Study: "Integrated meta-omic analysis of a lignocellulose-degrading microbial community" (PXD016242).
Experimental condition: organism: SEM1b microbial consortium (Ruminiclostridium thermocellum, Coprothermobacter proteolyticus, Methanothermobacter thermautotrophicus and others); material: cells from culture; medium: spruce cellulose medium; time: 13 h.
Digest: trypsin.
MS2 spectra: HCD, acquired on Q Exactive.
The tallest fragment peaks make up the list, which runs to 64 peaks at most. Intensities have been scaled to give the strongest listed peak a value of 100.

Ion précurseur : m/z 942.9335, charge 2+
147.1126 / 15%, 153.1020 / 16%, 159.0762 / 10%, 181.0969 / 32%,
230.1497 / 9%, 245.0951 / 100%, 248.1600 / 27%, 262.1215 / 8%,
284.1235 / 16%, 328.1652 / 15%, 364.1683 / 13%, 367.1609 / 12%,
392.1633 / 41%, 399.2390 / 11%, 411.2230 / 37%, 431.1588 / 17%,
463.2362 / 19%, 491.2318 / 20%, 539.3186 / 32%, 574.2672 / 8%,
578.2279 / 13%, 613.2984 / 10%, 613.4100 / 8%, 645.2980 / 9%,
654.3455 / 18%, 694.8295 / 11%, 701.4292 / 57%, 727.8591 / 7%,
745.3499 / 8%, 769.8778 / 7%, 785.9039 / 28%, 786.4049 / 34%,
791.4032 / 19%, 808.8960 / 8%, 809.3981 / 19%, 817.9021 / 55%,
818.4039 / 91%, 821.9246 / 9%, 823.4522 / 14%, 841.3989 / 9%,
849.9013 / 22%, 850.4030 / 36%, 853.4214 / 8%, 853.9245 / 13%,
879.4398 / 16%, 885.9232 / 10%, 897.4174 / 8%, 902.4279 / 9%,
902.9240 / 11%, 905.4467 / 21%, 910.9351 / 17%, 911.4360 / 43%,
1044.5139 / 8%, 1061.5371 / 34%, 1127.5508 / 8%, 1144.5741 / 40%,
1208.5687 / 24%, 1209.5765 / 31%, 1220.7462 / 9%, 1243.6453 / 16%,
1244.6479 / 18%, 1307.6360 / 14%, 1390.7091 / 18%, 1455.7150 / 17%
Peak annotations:
- y1+, 147.1126
- y2+, 248.1600
- y3+, 411.2230
- y4+, 539.3186
- y5+, 654.3455
- y6+, 791.4032
- y7+, 905.4467
- y9+, 1061.5371
- y10+, 1208.5687
- y11+, 1307.6360
- y12++, 727.8591
- y14++, 849.9013
- b3+, 284.1235
- b4+, 431.1588
- b5+, 578.2279
- y2-H2O+, 230.1497
- y9-NH3+, 1044.5139
- y10-CH4SO+, 1144.5741
- y11-CH4SO+, 1243.6453
- y12-CH4SO+, 1390.7091
- y14-CH4SO++, 817.9021
- b4-CH4SO+, 367.1609
- b6-CH4SO+, 613.2984
- a2+, 159.0762
- precursor-CH4SO++, 910.9351
- int PM(+15.99)F, 392.1633
- int PM(+15.99)FV, 491.2318
- y14-CH4SO++ M+1, 818.4039
- y14++ M+1, 850.4030
- y10+ M+1, 1209.5765
- y11-CH4SO+ M+1, 1244.6479
Putative IDs:
* DAPM(+15.99)FVM(+15.99)GVNHDKYTK, 0.99
Mods: oxidation on M4 and oxidation on M7; Mass error: -1.1 ppm; Explained intensity: 56%; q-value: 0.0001; Measured neutral mass: 1883.852 Da; Stretches of unproven order: D1-A2, G8-V9